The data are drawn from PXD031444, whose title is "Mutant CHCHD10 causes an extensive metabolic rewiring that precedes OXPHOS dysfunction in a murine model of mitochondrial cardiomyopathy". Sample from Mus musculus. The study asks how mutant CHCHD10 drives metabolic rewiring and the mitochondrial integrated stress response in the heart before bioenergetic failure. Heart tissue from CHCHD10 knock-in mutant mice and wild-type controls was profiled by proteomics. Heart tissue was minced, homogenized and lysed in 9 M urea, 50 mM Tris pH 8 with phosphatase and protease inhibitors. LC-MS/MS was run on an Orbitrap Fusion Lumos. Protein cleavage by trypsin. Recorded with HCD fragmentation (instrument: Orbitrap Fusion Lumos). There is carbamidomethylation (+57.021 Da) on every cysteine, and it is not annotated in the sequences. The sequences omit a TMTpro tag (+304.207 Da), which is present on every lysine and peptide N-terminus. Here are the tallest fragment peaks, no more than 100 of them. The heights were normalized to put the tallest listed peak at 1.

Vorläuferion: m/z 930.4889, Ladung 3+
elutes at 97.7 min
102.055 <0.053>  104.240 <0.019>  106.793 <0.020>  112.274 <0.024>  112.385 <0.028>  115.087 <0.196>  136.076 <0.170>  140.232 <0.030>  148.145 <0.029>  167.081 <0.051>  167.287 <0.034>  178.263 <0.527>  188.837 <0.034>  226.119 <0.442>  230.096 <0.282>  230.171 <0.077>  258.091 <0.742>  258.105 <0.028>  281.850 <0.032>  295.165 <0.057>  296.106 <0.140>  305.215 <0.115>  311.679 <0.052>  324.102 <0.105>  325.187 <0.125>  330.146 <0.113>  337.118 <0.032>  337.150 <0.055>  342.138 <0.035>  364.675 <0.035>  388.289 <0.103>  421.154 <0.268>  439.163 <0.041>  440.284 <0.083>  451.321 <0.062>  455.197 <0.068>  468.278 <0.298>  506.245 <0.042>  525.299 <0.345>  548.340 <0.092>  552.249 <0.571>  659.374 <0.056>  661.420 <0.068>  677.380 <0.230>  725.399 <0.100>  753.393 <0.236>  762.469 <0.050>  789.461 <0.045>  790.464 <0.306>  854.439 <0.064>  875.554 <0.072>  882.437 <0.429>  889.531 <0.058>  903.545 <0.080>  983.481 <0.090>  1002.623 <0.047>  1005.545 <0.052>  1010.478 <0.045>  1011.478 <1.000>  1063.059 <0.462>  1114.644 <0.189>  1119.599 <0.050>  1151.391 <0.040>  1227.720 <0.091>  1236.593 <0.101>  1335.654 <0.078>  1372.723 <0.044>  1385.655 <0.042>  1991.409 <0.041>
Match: YGPMEEPQVIEKDLPCYL
P(correct): 0.99
Also possible: none in contention
PTMs: only the fixed ones
Elemental formula: C114[13C]14H199N23[15N]4O37S2
Calculated monoisotopic mass: 2788.4313 Da
Precursor error: +4.9 ppm
Bonds covered: 12 of 17
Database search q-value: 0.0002
Annotation: 102.055 -> Imm-E | 136.076 -> Imm-Y | 226.119 -> internal PQ | 230.096 -> internal PC-CO | 258.091 -> internal PC | 295.165 -> y2 | 296.106 -> internal CY-CO | 305.215 -> cleaved tag | 324.102 -> internal CY | 325.187 -> internal PQV | 421.154 -> internal PCY | 440.284 -> a1 | 455.197 -> y3 | 468.278 -> b1 | 525.299 -> b2 | 548.340 -> internal KD | 552.249 -> y4 | 661.420 -> internal KDL | 677.380 -> internal EKD | 725.399 -> a4 | 753.393 -> b4 | 790.464 -> internal IEKD | 854.439 -> a5 | 882.437 -> b5 | 983.481 -> a6 | 1005.545 -> b12++ | 1011.478 -> b6 | 1063.059 -> b13++ | 1119.599 -> b14++ | 1236.593 -> b8 | 1335.654 -> b9